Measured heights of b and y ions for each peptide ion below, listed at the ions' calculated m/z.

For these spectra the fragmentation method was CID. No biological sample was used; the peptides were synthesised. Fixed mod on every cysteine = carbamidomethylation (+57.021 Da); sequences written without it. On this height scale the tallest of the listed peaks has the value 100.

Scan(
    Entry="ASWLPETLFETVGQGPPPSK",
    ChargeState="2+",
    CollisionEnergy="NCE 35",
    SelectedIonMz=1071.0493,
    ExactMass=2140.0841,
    productMz=np.array([331.1976, 345.1557, 428.2504, 458.2398, 484.2640, 525.3031, 548.7853, 555.2925, 582.3246, 622.3195, 678.8615, 684.3351, 710.3832, 729.3854, 767.4046, 785.3828, 842.4330, 866.4730, 898.4669, 898.9751, 967.5208, 992.0148, 1035.5308, 1045.5353, 1096.5634, 1174.5779, 1243.6317, 1275.6256, 1356.7158, 1374.6940, 1431.7155, 1457.7634, 1559.7740, 1586.8060, 1616.7955, 1683.8589, 1713.8483, 1810.9010, 1983.0222, 1994.9858]),
    int=np.array([3.17, 5.29, 12.12, 9.64, 3.05, 40.89, 2.51, 5.32, 76.90, 5.42, 6.02, 6.57, 22.39, 3.03, 100.00, 27.34, 67.77, 35.03, 50.63, 50.63, 38.82, 16.70, 14.09, 31.25, 43.04, 19.59, 70.75, 9.09, 57.28, 16.58, 18.04, 18.60, 66.26, 6.68, 33.15, 90.04, 5.44, 2.40, 0.43, 3.33]),
    ann=["y(3)", "b(3)", "y(4)", "b(4)", "y(10)^2", "y(5)", "y(11)^2", "b(5)", "y(6)", "y(12)^2", "y(13)^2", "b(6)", "y(7)", "y(14)^2", "y(8)", "b(7)", "y(16)^2", "y(9)", "b(8)", "y(17)^2", "y(10)", "y(18)^2", "y(19)^2", "b(9)", "y(11)", "b(10)", "y(12)", "b(11)", "y(13)", "b(12)", "b(13)", "y(14)", "b(14)", "y(15)", "b(15)", "y(16)", "b(16)", "b(17)", "y(18)", "b(19)"]
)

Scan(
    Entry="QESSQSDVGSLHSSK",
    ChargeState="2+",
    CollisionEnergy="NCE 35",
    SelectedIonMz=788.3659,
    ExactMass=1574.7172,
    productMz=np.array([234.1448, 258.1085, 321.1768, 345.1405, 432.1725, 458.2358, 560.2311, 571.3198, 572.7833, 616.2993, 647.2631, 658.3519, 659.8153, 715.3131, 715.3734, 724.3366, 762.2900, 814.4418, 861.3585, 929.4687, 1005.4120, 1016.5007, 1118.4960, 1144.5593, 1231.5913, 1255.5549, 1318.6233, 1342.5869, 1429.6190]),
    int=np.array([9.66, 14.27, 32.15, 6.20, 1.89, 32.35, 3.20, 12.90, 12.85, 7.65, 10.67, 27.71, 21.03, 81.49, 81.49, 7.08, 57.86, 100.00, 14.29, 26.00, 4.87, 51.07, 5.53, 9.12, 8.33, 23.60, 16.13, 8.15, 2.10]),
    ann=["y(2)", "b(2)", "y(3)", "b(3)", "b(4)", "y(4)", "b(5)", "y(5)", "y(11)^2", "y(12)^2", "b(6)", "y(6)", "y(13)^2", "b(14)^2", "y(7)", "y(14)^2", "b(7)", "y(8)", "b(8)", "y(9)", "b(10)", "y(10)", "b(11)", "y(11)", "y(12)", "b(12)", "y(13)", "b(13)", "b(14)"]
)

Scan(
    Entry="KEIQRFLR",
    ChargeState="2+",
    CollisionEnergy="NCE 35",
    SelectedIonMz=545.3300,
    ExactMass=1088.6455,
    productMz=np.array([175.1190, 250.1474, 258.1448, 288.2030, 296.1899, 328.1979, 360.2192, 371.2289, 416.7612, 435.2714, 458.2742, 481.2825, 499.2875, 591.3726, 655.3886, 719.4311, 802.4570, 832.5152, 915.5411, 961.5578]),
    int=np.array([43.73, 2.71, 9.86, 58.50, 6.12, 2.77, 4.50, 12.71, 96.14, 6.13, 24.68, 67.48, 7.88, 2.18, 4.98, 15.58, 20.62, 30.96, 40.09, 100.00]),
    ann=["y(1)", "b(4)^2", "b(2)", "y(2)", "y(4)^2", "b(5)^2", "y(5)^2", "b(3)", "y(6)^2", "y(3)", "b(7)^2", "y(7)^2", "b(4)", "y(4)", "b(5)", "y(5)", "b(6)", "y(6)", "b(7)", "y(7)"]
)

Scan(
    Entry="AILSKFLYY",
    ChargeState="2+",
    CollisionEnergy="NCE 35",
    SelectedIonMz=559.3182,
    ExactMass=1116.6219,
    productMz=np.array([182.0812, 185.1284, 298.2125, 345.1445, 367.1996, 385.2445, 387.2496, 410.7156, 458.2286, 467.2577, 468.7813, 513.3395, 523.7997, 605.2970, 660.4079, 733.3920, 773.4920, 820.4240, 933.5081, 936.5553]),
    int=np.array([19.63, 21.44, 12.07, 43.19, 1.40, 6.24, 0.03, 0.21, 3.41, 30.15, 7.68, 5.96, 2.26, 7.18, 3.21, 11.16, 48.51, 39.16, 100.00, 64.89]),
    ann=["y(1)", "b(2)", "b(3)", "y(2)", "y(5)^2", "b(4)", "b(7)^2", "y(6)^2", "y(3)", "y(7)^2", "b(8)^2", "b(5)", "y(8)^2", "y(4)", "b(6)", "y(5)", "b(7)", "y(6)", "y(7)", "b(8)"]
)

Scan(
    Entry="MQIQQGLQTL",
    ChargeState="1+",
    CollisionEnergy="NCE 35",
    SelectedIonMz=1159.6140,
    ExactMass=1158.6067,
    productMz=np.array([361.2082, 373.1904, 474.2922, 501.2490, 531.3137, 629.3076, 659.3723, 686.3290, 787.4308, 799.4131, 900.5149, 927.4717, 1028.5193, 1028.5735]),
    int=np.array([1.69, 5.04, 1.94, 5.16, 1.13, 13.89, 33.33, 14.67, 26.32, 75.10, 29.88, 88.09, 100.00, 100.00]),
    ann=["y(3)", "b(3)", "y(4)", "b(4)", "y(5)", "b(5)", "y(6)", "b(6)", "y(7)", "b(7)", "y(8)", "b(8)", "b(9)", "y(9)"]
)

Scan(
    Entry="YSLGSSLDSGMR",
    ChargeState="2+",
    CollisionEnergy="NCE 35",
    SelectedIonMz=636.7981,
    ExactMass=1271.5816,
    productMz=np.array([251.1026, 306.1594, 363.1809, 364.1867, 383.1816, 421.2082, 426.6976, 450.2129, 508.2402, 511.7504, 555.2664, 565.2399, 595.2722, 678.3239, 708.3563, 765.3560, 823.3832, 852.3880, 909.4095, 910.4153, 967.4367, 1022.4935, 1098.4772, 1109.5255]),
    int=np.array([13.35, 7.36, 9.91, 5.36, 3.23, 12.63, 0.64, 25.51, 9.47, 79.59, 13.75, 52.34, 17.59, 25.54, 12.12, 53.12, 21.44, 43.16, 100.00, 31.05, 3.30, 43.87, 7.03, 4.50]),
    ann=["b(2)", "y(2)", "y(3)", "b(3)", "y(7)^2", "b(4)", "y(8)^2", "y(4)", "b(5)", "y(10)^2", "y(11)^2", "y(5)", "b(6)", "y(6)", "b(7)", "y(7)", "b(8)", "y(8)", "y(9)", "b(9)", "b(10)", "y(10)", "b(11)", "y(11)"]
)

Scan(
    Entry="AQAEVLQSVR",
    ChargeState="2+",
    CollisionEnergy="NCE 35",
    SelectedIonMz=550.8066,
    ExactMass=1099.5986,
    productMz=np.array([175.1190, 200.1030, 271.1401, 274.1874, 351.2189, 361.2194, 400.1827, 415.7402, 451.2587, 489.2780, 499.2511, 515.2880, 602.3621, 612.3351, 701.4304, 740.3937, 827.4258, 830.4730, 901.5101, 926.4942, 1029.5687]),
    int=np.array([7.04, 29.96, 11.91, 9.77, 0.79, 35.89, 12.90, 0.55, 2.98, 34.38, 27.56, 3.17, 55.08, 22.13, 30.44, 26.54, 9.38, 31.25, 100.00, 8.50, 0.09]),
    ann=["y(1)", "b(2)", "b(3)", "y(2)", "y(6)^2", "y(3)", "b(4)", "y(7)^2", "y(8)^2", "y(4)", "b(5)", "y(9)^2", "y(5)", "b(6)", "y(6)", "b(7)", "b(8)", "y(7)", "y(8)", "b(9)", "y(9)"]
)